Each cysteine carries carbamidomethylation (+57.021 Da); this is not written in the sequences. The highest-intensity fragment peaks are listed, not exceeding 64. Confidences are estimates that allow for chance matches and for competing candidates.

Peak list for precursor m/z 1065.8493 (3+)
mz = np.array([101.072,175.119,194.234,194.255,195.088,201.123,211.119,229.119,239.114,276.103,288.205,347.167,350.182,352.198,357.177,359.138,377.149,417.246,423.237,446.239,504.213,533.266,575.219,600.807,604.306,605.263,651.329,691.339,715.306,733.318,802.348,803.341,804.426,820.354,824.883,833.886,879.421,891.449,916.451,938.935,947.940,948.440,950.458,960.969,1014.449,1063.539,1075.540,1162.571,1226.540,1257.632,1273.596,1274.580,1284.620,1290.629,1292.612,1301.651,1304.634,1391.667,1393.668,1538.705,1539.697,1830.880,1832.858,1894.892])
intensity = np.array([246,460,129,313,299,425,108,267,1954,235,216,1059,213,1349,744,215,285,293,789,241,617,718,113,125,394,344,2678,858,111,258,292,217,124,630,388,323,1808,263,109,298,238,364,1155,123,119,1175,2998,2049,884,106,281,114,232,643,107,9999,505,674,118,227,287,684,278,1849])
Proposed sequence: LLLLCFPGARCDIQM[+15.9949]TQSPSSLSASVGDR 0.90
Modifications: oxidation on M15
Formula: C134H223N39O45S3
Precursor error: -8.2 ppm
Matched intensity: 38%
Measured neutral mass: 3194.526 Da
Stretches of unproven order: L1-C11, D12-I13, P19-S20, G27-D28
Fragment annotation: 101.072 = Q immonium, 175.119 = y1, 347.167 = y3, 357.177 = DIQ internal, 359.138 = QM[+15.9949]T-H2O internal, 377.149 = QM[+15.9949]T internal, 446.239 = y4, 504.213 = DIQM[+15.9949] internal, 533.266 = y5, 604.306 = y6, 691.339 = y7, 804.426 = y8, 824.883 = y16-H2O 2+, 833.886 = y16 2+, 891.449 = y9, 938.935 = y18-H2O 2+, 947.940 = y18 2+, 948.440 = y18 2+ isotope, 1075.540 = y11, 1162.571 = y12, 1273.596 = y13-NH3, 1290.629 = y13, 1391.667 = y14, 1538.705 = y15, 1539.697 = y15 isotope, 1830.880 = y18-CH4SO, 1894.892 = y18

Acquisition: Sample: Homo sapiens. The peptide ions were fragmented by HCD.